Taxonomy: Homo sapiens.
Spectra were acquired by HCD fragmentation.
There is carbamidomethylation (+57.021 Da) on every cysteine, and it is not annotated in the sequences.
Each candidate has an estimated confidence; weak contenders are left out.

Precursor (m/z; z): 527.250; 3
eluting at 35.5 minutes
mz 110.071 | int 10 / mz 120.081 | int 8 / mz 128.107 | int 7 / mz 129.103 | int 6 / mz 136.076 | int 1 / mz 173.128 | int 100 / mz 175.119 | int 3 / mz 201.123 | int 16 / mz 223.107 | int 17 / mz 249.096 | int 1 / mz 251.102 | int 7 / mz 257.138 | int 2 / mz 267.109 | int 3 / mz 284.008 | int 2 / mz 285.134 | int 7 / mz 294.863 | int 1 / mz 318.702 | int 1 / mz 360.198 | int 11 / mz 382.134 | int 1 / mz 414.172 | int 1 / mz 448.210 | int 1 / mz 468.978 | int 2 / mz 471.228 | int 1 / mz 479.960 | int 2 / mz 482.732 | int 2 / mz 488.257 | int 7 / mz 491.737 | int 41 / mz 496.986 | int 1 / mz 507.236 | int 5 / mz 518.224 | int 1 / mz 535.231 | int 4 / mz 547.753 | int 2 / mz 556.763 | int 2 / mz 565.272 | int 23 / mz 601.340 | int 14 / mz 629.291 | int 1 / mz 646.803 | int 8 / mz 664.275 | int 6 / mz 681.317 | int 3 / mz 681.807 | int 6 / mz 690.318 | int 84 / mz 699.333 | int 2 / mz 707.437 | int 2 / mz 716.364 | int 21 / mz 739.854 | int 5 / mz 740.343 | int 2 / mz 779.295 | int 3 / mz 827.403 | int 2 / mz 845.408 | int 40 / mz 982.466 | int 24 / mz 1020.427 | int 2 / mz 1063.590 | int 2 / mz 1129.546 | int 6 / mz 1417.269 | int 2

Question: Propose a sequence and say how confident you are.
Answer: TVSYFHEDLQGQR 0.90

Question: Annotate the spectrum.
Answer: 175.119 (y1+ +R), 360.198 (y3+ +GQ), 488.257 (y4+ +Q), 601.340 (y5+ +L), 716.364 (y6+ +D), 845.408 (y7+ +E), 982.466 (y8+ +H), 491.737 (y8++), 1129.546 (y9+ +F), 565.272 (y9++), 646.803 (y10++ +Y), 690.318 (y11++ +S), 739.854 (y12++ +V), 201.123 (b2+ +TV), 471.228 (y4-NH3+), 699.333 (y6-NH3+), 827.403 (y7-H2O+), 482.732 (y8-H2O++), 556.763 (y9-NH3++), 681.317 (y11-H2O++), 681.807 (y11-NH3++), 173.128 (a2+), 223.107 (internal-SY-CO), 249.096 (internal-HE-H2O), 251.102 (internal-SY), 257.138 (internal-FH-CO), 267.109 (internal-HE), 285.134 (internal-FH), 382.134 (internal-HED), 535.231 (internal-SYFH), 110.071 (imm. H), 120.081 (imm. F), 136.076 (imm. Y)

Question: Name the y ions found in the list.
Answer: y1, y3, y4, y5, y6, y7, y8, y9, y10, y11 and y12.